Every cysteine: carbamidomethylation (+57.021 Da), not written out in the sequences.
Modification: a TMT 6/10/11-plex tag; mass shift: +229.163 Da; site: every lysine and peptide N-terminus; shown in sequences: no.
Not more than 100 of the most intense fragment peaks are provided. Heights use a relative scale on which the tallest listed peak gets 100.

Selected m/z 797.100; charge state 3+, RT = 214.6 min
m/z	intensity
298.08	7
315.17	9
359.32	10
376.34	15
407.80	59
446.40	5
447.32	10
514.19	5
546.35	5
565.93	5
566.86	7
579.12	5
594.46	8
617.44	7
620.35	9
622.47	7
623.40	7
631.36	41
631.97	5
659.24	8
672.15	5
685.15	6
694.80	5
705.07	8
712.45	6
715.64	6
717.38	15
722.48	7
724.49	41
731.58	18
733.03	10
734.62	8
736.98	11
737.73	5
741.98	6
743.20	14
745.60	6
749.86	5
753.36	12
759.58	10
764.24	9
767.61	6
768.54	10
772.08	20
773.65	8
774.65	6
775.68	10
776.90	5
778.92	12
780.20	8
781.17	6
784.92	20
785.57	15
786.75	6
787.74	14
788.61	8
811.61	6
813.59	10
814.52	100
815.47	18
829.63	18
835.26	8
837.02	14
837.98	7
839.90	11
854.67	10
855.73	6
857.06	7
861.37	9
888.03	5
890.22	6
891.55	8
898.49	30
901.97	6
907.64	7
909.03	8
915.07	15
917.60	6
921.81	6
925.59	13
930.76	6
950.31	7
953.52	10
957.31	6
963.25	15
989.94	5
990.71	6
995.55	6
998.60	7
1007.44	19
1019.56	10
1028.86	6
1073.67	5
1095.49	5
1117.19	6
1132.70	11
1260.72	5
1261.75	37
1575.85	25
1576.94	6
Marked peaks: 359.32: y1-NH3 or y4^2, 376.34: y1, 407.80: y5^2, 566.86: b8^2, 620.35: y3, 622.47: b9-H2O^2, 631.36: b9^2, 717.38: y4, 724.49: b10^2, 749.86: y10^2, 814.52: y5, 815.47: y5 isotope, 837.02: b12^2, 891.55: b6, 898.49: y13-H2O^2, 907.64: y13^2, 998.60: b15-H2O^2, 1007.44: b15^2, 1019.56: b7, 1132.70: b8, 1261.75: b9, 1575.85: b11, 1576.94: b11 isotope
What it could be:
- AQFSEVQLEWQPPPFK (confident)
Elemental formula: C108[13C]8H171N23[15N]2O29 | Explained intensity: 44% | Cleavages seen: 10 of 15 | Organism: Rattus norvegicus | Measured neutral mass: 2388.278 Da | Order not fixed by the main ion series: A1-F3, S4-V6, P14-F15

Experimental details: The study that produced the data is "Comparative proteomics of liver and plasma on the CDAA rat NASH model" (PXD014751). Sample species: Rattus norvegicus. Sample conditions: strain: Han Wistar (RjHan:WI); time: 12 weeks on diet; diet: CDAA and CSAA animals mixed in one TMT plex. Proteins were digested with trypsin. The measurements used Orbitrap Fusion Lumos as the mass spectrometer and CID for fragmentation. Expect fragment mass errors of up to 0.5 m/z.